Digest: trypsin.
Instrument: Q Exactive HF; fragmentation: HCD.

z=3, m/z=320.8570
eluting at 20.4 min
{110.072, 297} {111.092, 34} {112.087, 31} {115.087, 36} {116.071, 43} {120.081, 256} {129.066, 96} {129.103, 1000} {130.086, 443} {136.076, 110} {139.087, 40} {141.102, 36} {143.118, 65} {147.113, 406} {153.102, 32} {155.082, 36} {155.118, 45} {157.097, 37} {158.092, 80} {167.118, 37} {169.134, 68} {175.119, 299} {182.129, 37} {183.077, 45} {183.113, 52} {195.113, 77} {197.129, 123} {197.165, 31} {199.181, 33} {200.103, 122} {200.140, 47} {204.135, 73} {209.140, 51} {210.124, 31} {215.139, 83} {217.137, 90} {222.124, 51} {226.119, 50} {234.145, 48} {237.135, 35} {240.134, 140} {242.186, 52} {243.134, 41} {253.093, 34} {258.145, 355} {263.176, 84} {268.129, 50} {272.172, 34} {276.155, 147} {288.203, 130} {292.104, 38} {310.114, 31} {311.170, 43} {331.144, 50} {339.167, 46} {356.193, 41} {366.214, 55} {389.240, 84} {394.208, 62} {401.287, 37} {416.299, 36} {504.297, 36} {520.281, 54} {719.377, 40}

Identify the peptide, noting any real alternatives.
LKAQMIEK
Chance of being right: 0.99

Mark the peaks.
129.10 y1-H2O; 130.09 y1-NH3; 147.11 y1; 242.19 b2; 258.15 y2-H2O; 276.16 y2; 331.14 int. AQM; 389.24 y3; 520.28 y4; 719.38 y6